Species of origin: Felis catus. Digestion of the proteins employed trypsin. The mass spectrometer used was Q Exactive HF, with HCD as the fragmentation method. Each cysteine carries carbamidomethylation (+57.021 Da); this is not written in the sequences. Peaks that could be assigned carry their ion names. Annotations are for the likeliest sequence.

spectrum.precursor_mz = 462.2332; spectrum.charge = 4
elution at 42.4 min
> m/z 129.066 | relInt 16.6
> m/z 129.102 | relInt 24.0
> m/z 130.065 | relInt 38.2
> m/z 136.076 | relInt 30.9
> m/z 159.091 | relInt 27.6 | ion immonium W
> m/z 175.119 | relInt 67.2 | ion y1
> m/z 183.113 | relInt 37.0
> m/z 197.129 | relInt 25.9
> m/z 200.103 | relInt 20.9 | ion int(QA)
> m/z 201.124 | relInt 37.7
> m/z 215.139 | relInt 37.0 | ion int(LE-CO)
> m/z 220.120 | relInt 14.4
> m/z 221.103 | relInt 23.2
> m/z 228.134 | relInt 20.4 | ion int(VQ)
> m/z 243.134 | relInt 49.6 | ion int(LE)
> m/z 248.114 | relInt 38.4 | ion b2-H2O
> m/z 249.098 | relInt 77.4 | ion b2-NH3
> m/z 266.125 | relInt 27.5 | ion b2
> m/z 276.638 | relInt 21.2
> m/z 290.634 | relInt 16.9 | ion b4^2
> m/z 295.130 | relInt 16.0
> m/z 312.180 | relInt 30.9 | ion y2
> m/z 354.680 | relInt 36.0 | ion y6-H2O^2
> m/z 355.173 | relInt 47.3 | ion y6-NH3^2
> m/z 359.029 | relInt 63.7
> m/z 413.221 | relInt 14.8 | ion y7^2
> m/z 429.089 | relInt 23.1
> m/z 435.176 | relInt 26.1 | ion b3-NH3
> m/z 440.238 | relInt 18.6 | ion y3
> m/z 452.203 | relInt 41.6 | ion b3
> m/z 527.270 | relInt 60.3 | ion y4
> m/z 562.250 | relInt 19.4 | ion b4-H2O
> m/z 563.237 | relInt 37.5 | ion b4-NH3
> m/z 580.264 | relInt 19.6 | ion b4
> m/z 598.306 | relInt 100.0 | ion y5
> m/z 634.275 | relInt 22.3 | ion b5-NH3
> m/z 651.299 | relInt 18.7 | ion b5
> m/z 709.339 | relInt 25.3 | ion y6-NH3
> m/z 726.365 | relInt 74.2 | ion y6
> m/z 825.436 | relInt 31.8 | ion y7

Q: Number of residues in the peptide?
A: Its length is 15 residues.

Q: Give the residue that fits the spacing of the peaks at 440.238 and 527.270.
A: A difference of 87.032 is observed; it matches serine (S), residue mass 87.032.

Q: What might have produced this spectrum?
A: QHWQAQLEVQASQHR
Conf.: very high

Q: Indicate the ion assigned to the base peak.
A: The ion observed at m/z 598.306 is y5. It represents the last 5 residues (ASQHR), charge 1+.

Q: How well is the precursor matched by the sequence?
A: Calculated m/z 462.2330 implies an error of +0.4 ppm.

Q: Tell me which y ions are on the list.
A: y1, y2, y3, y4, y5, y6 and y7.

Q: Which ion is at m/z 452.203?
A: Peak at m/z 452.203, assigned b3: the first 3 residues (QHW), charge 1+.